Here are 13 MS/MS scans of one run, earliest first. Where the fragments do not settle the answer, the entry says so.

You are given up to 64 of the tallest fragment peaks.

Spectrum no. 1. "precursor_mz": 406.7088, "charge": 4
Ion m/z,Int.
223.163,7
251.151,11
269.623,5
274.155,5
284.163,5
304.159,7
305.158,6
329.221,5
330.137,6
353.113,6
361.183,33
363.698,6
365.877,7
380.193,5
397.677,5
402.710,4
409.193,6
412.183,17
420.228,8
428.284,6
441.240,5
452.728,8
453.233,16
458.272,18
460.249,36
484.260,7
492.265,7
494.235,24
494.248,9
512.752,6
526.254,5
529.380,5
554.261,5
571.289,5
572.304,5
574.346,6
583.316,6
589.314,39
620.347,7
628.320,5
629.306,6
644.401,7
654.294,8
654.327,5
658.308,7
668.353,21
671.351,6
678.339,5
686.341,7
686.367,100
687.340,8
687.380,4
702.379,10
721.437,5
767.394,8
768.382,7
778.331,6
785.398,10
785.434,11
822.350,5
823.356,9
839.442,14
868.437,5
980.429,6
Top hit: HLGADYKHELVGER 0.90
Neutral mass: 1622.806 Da
Ion assignments: 304.159 (y2), 361.183 (y3), 460.249 (y4), 702.379 (y6), 839.442 (y7), 420.228 (y7 2+), 687.340 (y12 2+), 251.151 (b2), 494.235 (b5), 785.398 (b7), 526.254 (b9 2+), 678.339 (y12-H2O 2+), 767.394 (b7-H2O), 768.382 (b7-NH3), 452.728 (b8-H2O 2+), 380.193 (int. HEL)

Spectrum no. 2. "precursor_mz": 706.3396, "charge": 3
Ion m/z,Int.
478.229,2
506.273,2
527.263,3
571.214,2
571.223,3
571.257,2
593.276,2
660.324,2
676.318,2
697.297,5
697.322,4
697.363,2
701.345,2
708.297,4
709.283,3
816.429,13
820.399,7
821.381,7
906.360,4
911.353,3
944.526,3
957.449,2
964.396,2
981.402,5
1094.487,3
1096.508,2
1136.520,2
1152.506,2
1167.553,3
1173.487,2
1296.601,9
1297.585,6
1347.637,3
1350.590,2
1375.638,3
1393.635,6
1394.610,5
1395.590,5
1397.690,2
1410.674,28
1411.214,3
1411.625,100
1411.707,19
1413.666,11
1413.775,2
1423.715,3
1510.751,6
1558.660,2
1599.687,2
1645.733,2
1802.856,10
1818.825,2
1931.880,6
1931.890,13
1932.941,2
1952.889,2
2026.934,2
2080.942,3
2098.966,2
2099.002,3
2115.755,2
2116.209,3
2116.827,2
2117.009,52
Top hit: GKEYESGC[Carbamidomethyl]YVKPC[Carbamidomethyl]IAEVK 0.99
Neutral mass: 2115.997 Da
Ion assignments: 816.429 (y7), 944.526 (y8), 1423.715 (y12), 1510.751 (y13), 820.399 (y14 2+), 1802.856 (y15), 1931.890 (y16), 478.229 (b4), 911.353 (b8), 1173.487 (b10), 1558.660 (b13), 957.449 (y16-H2O 2+), 1952.889 (b17-H2O), 2117.009 (precursor)

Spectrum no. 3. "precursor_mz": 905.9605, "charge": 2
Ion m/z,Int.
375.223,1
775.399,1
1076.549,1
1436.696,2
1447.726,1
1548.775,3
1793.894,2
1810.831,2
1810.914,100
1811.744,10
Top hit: VYTGADKSTEALAEVEK 0.90
Neutral mass: 1809.906 Da
Ion assignments: 375.223 (y3), 1076.549 (y10), 1447.726 (y14), 1548.775 (y15), 1436.696 (b14), 1810.914 (precursor)

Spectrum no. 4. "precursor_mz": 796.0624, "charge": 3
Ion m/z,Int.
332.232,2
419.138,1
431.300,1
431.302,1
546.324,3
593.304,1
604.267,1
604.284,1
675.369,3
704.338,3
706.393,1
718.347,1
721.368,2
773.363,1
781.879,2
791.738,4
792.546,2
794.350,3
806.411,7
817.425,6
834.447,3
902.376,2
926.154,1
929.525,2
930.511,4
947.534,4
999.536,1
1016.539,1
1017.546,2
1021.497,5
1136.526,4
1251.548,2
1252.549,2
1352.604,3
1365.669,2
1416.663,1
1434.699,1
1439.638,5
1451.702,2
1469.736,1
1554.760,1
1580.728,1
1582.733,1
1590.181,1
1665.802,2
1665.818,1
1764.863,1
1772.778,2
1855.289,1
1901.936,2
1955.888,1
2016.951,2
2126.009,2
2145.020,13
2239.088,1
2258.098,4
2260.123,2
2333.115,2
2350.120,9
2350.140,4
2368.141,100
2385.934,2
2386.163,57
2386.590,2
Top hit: QLGADHVIISTDDSQMEDVKGK 0.99
Neutral mass: 2385.165 Da
Ion assignments: 332.232 (y3), 431.300 (y4), 546.324 (y5), 675.369 (y6), 806.411 (y7), 1021.497 (y9), 1136.526 (y10), 1251.548 (y11), 1352.604 (y12), 1439.638 (y13), 1665.802 (y15), 1764.863 (y16), 1901.936 (y17), 2016.951 (y18), 2145.020 (y20), 2258.098 (y21), 721.368 (b7), 834.447 (b8), 947.534 (b9), 1365.669 (b13), 1955.888 (b18), 604.284 (b6-H2O), 704.338 (b7-NH3), 817.425 (b8-NH3), 929.525 (b9-H2O), 930.511 (b9-NH3), 1017.546 (b10-NH3), 1434.699 (b14-H2O), 718.347 (b14-NH3 2+), 781.879 (b15-H2O 2+), 2386.163 (precursor), 1252.549 (y11 isotope)

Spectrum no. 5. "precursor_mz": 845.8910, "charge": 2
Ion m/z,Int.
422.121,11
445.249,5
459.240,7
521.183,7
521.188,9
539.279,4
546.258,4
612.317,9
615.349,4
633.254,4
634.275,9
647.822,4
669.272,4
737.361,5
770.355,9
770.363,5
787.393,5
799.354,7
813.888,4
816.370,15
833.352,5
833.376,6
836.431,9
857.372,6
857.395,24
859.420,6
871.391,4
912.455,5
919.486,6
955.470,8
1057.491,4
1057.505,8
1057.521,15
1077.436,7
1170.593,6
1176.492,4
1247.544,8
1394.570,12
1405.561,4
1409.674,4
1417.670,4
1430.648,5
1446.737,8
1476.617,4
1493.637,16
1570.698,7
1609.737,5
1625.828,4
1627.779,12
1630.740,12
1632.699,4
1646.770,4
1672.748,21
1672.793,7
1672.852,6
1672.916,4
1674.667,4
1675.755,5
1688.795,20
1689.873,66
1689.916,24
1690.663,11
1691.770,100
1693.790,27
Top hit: C[Carbamidomethyl]NM[Oxidation]VLTVSGNNFYR 0.90
Neutral mass: 1689.767 Da
Ion assignments: 770.355 (y6), 857.395 (y7), 1057.505 (y9), 1170.593 (y10), 422.121 (b3), 521.183 (b4), 634.275 (b5), 816.370 (b7-H2O), 813.888 (precursor-CH4SO 2+)

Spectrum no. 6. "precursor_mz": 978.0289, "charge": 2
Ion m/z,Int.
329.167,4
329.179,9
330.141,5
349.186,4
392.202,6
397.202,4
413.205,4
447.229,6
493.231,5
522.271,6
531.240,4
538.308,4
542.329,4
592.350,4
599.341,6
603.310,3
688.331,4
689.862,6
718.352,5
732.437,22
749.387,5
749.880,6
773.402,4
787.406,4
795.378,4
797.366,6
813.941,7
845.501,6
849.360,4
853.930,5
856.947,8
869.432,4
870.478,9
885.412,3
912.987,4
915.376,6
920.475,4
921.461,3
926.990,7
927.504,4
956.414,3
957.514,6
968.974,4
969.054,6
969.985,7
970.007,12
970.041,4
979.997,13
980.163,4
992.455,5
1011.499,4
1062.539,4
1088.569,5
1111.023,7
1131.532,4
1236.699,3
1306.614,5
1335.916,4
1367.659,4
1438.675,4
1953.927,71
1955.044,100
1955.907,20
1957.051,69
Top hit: NTLINYNNYITNLTRK 0.90
Neutral mass: 1954.043 Da
Ion assignments: 732.437 (y6), 813.941 (y13 2+), 870.478 (y14 2+), 329.179 (b3), 1438.675 (b12), 538.308 (b5-H2O), 1955.044 (precursor)

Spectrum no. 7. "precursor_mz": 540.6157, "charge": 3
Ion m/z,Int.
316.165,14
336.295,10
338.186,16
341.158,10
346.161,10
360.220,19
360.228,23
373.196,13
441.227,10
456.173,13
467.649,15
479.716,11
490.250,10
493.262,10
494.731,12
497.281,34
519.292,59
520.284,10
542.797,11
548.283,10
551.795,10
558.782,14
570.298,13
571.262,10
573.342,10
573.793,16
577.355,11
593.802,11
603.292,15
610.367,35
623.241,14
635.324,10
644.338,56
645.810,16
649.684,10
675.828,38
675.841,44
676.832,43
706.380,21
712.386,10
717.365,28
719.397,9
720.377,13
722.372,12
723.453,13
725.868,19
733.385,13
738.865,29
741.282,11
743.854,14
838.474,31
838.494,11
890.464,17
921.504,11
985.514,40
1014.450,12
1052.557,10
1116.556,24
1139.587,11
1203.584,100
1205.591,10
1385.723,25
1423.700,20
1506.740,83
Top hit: IGVFSMM[Oxidation]DLLHNVK 0.99
Neutral mass: 1618.825 Da
Ion assignments: 360.228 (y3), 497.281 (y4), 610.367 (y5), 723.453 (y6), 838.474 (y7), 985.514 (y8), 493.262 (y8 2+), 1116.556 (y9), 558.782 (y9 2+), 1203.584 (y10), 675.828 (y11 2+), 1506.740 (y13), 635.324 (b6), 1052.557 (y9-CH4SO), 1139.587 (y10-CH4SO), 1385.723 (y12-CH4SO)

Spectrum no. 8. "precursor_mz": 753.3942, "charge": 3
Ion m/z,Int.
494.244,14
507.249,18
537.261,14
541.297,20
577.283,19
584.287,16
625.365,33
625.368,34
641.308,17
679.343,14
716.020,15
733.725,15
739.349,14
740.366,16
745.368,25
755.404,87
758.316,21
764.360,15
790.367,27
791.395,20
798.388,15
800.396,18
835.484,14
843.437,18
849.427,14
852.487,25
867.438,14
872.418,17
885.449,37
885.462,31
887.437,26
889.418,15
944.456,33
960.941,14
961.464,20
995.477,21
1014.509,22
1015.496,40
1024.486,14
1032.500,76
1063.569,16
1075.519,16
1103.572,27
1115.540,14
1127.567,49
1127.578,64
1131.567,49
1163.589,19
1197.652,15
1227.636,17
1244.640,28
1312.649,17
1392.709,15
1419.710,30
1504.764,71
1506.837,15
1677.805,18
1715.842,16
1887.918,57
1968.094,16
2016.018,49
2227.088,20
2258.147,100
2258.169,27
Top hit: IEKPENSYAVLEEMVEHIK 0.90
Neutral mass: 2257.161 Da
Ion assignments: 625.368 (y5), 885.449 (y7), 1127.578 (y9), 1887.918 (y16), 944.456 (y16 2+), 2016.018 (y17), 961.464 (b8), 1032.500 (b9), 1131.567 (b10), 1244.640 (b11), 867.438 (y7-H2O), 1227.636 (b11-NH3), 1103.572 (a10), 2258.147 (precursor)

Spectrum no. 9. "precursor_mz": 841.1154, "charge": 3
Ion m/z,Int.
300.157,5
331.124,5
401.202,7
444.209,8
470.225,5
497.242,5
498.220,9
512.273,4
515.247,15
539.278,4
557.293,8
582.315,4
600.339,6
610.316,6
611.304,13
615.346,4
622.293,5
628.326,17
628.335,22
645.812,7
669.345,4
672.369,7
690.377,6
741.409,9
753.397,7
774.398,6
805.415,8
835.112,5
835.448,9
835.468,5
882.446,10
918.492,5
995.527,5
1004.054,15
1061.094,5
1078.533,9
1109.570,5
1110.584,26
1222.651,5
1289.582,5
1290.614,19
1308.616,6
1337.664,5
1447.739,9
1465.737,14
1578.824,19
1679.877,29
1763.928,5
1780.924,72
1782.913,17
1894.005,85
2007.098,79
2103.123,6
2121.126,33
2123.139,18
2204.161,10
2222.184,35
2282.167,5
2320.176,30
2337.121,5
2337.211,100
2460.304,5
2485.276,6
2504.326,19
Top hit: AIDTNLLTTLQDLNIEHNQVQK 0.99
Neutral mass: 2520.324 Da
Ion assignments: 753.397 (y6), 882.446 (y7), 995.527 (y8), 1109.570 (y9), 1222.651 (y10), 1337.664 (y11), 669.345 (y11 2+), 1465.737 (y12), 1578.824 (y13), 1679.877 (y14), 1780.924 (y15), 1894.005 (y16), 2007.098 (y17), 1004.054 (y17 2+), 2121.126 (y18), 2222.184 (y19), 2337.211 (y20), 300.157 (b3), 401.202 (b4), 515.247 (b5), 628.326 (b6), 741.409 (b7), 1447.739 (y12-H2O), 2103.123 (y18-H2O), 2204.161 (y19-H2O), 2320.176 (y20-NH3), 497.242 (b5-H2O), 498.220 (b5-NH3), 610.316 (b6-H2O), 611.304 (b6-NH3), 600.339 (a6), 835.112 (precursor-H2O 3+), 835.448 (precursor-NH3 3+), 331.124 (int. DTN), 444.209 (int. IDTN)

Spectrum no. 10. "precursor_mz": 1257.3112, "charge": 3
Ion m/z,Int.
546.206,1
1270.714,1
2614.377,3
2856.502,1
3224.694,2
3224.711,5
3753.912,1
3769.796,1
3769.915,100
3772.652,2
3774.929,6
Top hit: EADETPLSAELPQSVYLDIIEADPGVKGNTATNALK 0.60
Neutral mass: 3768.912 Da
Ion assignments: 1270.714 (y13), 2614.377 (y25), 2856.502 (y27), 3224.711 (y31), 546.206 (b5), 3769.915 (precursor)

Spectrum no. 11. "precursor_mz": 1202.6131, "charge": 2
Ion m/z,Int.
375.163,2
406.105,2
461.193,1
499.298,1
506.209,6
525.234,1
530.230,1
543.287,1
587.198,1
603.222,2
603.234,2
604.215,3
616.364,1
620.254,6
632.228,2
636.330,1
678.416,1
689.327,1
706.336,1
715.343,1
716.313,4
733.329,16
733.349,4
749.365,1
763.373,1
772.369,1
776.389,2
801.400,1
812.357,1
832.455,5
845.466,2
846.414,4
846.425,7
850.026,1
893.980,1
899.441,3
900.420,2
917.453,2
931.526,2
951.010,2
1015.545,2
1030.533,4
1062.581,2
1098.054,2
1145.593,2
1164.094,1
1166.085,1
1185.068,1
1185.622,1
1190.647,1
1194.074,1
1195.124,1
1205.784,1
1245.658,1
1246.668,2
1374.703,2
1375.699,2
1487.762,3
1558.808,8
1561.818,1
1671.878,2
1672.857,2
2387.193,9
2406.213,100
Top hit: NPYMNIIAIEANEVSEELAKR 0.99
Neutral mass: 2403.212 Da
Ion assignments: 832.455 (y7), 931.526 (y8), 1245.658 (y11), 1374.703 (y12), 1487.762 (y13), 1558.808 (y14), 1671.878 (y15), 1015.545 (y18 2+), 1145.593 (y20 2+), 375.163 (b3), 506.209 (b4), 620.254 (b5), 733.329 (b6), 846.414 (b7), 917.453 (b8), 1030.533 (b9), 603.222 (b5-NH3), 716.313 (b6-NH3), 899.441 (b8-H2O), 900.420 (b8-NH3), 1246.668 (y11 isotope), 1375.699 (y12 isotope)

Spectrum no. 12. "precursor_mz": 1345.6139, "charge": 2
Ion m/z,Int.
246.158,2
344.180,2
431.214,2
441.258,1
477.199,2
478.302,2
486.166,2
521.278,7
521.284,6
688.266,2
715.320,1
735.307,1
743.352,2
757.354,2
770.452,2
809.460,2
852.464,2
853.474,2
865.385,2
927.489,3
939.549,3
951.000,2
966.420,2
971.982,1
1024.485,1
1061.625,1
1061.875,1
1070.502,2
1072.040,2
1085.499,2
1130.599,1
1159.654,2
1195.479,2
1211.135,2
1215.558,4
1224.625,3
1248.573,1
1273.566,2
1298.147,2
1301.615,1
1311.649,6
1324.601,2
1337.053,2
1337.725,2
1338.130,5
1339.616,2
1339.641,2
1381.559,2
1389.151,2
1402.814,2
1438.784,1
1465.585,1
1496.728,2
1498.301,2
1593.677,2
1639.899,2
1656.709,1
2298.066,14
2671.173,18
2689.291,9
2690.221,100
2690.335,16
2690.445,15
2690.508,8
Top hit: FNMPC[Carbamidomethyl]TITNDANAAAFGEMLFGAAR 0.60
Neutral mass: 2689.213 Da
Ion assignments: 246.158 (y2), 521.284 (y5), 1311.649 (y13), 1496.728 (y15), 2298.066 (y22), 2690.221 (precursor)

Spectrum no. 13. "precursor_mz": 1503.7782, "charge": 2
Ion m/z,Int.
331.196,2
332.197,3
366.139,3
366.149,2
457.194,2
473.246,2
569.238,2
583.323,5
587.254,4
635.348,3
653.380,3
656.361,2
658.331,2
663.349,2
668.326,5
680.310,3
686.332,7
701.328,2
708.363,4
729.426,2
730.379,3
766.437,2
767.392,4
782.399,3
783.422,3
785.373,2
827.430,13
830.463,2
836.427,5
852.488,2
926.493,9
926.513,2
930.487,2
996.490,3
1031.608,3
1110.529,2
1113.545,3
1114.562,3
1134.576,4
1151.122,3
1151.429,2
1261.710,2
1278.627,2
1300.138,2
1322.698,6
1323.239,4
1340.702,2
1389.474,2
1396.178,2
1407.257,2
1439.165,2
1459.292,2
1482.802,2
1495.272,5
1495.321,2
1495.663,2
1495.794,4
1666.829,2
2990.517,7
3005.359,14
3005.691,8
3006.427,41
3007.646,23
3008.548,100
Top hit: EADVASLQSIVQVGTFNIANLQYVDSPK 0.60
Neutral mass: 3005.542 Da
Ion assignments: 331.196 (y3), 708.363 (y6), 1134.576 (y10), 1666.829 (y15), 686.332 (b7), 1340.702 (b13), 668.326 (b7-H2O), 996.490 (b10-H2O), 1322.698 (b13-H2O), 1495.272 (precursor-NH3 2+)

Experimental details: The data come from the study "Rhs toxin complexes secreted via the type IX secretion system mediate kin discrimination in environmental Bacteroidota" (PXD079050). The specimen is from Chryseobacterium nematophagum. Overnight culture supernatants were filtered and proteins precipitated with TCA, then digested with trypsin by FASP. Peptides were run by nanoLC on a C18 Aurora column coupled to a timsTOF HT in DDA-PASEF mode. Sample details: material: culture supernatant (secreted proteins); time: overnight culture; extract: TCA precipitation. The proteins were cleaved with trypsin. The instrument was timsTOF HT.